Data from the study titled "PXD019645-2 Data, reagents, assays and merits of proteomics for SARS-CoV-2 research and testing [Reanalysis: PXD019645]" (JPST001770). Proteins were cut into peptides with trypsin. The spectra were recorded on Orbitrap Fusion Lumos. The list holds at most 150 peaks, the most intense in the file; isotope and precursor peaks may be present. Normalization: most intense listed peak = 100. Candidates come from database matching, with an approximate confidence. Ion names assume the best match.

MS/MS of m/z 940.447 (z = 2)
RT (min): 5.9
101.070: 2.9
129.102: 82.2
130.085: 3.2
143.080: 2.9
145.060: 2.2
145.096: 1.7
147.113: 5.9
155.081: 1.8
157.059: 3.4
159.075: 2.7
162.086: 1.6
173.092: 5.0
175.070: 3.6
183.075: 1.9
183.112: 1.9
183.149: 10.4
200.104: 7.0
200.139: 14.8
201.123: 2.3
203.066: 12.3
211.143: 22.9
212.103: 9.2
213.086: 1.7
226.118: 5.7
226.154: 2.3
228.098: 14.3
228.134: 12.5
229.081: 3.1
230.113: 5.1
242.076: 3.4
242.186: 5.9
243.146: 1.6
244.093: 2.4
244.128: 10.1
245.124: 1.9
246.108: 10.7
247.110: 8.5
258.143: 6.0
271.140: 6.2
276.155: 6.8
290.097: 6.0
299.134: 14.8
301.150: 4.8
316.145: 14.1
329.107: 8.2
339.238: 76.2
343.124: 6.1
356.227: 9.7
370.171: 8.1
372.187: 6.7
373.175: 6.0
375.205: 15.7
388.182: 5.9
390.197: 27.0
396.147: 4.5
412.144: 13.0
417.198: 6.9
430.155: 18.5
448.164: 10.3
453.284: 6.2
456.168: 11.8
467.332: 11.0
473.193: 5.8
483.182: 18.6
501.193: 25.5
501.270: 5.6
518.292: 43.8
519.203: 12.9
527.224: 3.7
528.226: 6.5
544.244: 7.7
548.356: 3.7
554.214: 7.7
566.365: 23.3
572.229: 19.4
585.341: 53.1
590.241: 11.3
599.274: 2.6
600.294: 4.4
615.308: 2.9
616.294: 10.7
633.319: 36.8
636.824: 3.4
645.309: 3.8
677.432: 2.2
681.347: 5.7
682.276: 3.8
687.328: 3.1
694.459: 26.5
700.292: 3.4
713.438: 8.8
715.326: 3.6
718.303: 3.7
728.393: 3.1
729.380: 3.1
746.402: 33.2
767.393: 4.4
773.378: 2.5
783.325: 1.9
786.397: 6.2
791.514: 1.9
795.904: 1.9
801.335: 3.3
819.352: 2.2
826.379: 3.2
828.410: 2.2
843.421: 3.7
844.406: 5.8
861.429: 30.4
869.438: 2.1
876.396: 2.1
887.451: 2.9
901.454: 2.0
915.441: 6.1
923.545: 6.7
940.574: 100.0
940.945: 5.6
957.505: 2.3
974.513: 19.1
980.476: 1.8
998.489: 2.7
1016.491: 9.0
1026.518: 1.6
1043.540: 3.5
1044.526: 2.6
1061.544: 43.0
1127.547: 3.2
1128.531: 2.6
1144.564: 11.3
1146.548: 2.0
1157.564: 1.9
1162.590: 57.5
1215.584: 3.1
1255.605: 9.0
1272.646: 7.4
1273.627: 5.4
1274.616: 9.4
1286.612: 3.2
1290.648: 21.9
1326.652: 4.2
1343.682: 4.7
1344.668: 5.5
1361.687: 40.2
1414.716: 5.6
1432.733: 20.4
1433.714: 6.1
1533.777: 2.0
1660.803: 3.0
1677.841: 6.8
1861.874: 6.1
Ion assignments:
101.070  immonium Q
129.102  y1-H2O+
130.085  y1-NH3+
143.080  AA internal
145.060  SG internal
145.096  TA-CO internal
147.113  y1+
155.081  TA-H2O internal
159.075  GT internal
173.092  TA internal
175.070  a2+
183.112  SL-H2O internal
200.104  AQ internal
201.123  SL internal
203.066  b2+
212.103  QT-H2O internal
228.098  SGT-H2O internal
230.113  QT internal
243.146  KN internal
244.093  NE internal
244.128  DK internal
246.108  SGT internal
258.143  y2-H2O+
271.140  AAQ internal
276.155  y2+
290.097  b3+
301.150  AQT internal
329.107  b4-H2O+
372.187  y3-H2O+
373.175  y3-NH3+
388.182  AQTS internal
390.197  y3+
417.198  TSLD internal
430.155  b5-H2O+
448.164  b5+
501.193  b6-H2O+
501.270  y4-NH3+
518.292  y4+
519.203  b6+
572.229  b7-H2O+
590.241  b7+
615.308  y5-H2O+
616.294  y5-NH3+
633.319  y5+
636.824  y11-H2O++
681.347  y12++
700.292  b8-H2O+
718.303  b8+
728.393  y6-H2O+
729.380  y6-NH3+
746.402  y6+
767.393  y14++
795.904  y15++
801.335  b9-H2O+
819.352  b9+
843.421  y7-H2O+
844.406  y7-NH3+
861.429  y7+
974.513  y8+
1043.540  y9-H2O+
1044.526  y9-NH3+
1061.544  y9+
1162.590  y10+
1272.646  y11-H2O+
1273.627  y11-NH3+
1290.648  y11+
1343.682  y12-H2O+
1344.668  y12-NH3+
1361.687  y12+
1414.716  y13-H2O+
1432.733  y13+
1533.777  y14+
1660.803  y16-NH3+
Proposed peptides:
1) SDSGTAAQTSLDIDKNEK - 0.99
Mods: none
Chemical formula: C75H126N22O34
Calculated mass: 1878.8807 Da
Explained intensity: 54%
Bond coverage: 16 of 17
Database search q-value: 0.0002
Precursor neutral mass: 1878.879 Da
Order not fixed by the main ion series: S1-D2